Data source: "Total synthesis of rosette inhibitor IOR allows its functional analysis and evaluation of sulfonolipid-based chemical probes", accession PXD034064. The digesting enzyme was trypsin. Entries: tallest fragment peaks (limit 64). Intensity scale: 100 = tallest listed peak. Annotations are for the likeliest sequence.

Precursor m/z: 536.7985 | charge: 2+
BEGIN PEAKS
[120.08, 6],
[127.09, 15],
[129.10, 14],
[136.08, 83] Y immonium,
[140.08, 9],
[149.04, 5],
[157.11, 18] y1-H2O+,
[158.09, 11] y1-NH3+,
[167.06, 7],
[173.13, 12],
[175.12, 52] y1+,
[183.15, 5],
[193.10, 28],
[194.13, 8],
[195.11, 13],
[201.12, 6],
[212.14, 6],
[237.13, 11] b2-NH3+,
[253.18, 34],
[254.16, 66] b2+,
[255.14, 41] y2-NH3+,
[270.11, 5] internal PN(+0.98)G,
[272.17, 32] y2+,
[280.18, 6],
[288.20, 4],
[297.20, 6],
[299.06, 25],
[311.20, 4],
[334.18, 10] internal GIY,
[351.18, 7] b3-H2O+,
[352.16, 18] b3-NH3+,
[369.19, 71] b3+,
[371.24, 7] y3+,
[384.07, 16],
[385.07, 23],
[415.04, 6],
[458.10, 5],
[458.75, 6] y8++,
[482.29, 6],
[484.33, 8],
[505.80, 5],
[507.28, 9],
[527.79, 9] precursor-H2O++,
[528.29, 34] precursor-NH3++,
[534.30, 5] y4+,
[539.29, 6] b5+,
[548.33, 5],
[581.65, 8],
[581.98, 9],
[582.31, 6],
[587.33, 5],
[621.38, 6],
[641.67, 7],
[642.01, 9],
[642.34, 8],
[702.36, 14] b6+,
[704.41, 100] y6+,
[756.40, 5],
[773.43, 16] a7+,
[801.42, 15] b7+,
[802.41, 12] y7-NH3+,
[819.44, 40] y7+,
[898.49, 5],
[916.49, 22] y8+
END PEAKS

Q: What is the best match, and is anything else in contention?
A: RPN(+0.98)GIYVPR (firm, 99%)

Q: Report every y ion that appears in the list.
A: y1, y2, y3, y4, y6, y7 and y8.

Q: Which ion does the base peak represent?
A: The ion y6+ gives the peak at m/z 704.41; it corresponds to the last 6 residues (GIYVPR), charge 1+.

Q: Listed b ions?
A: b2, b3, b5, b6 and b7.

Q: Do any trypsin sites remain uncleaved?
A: No.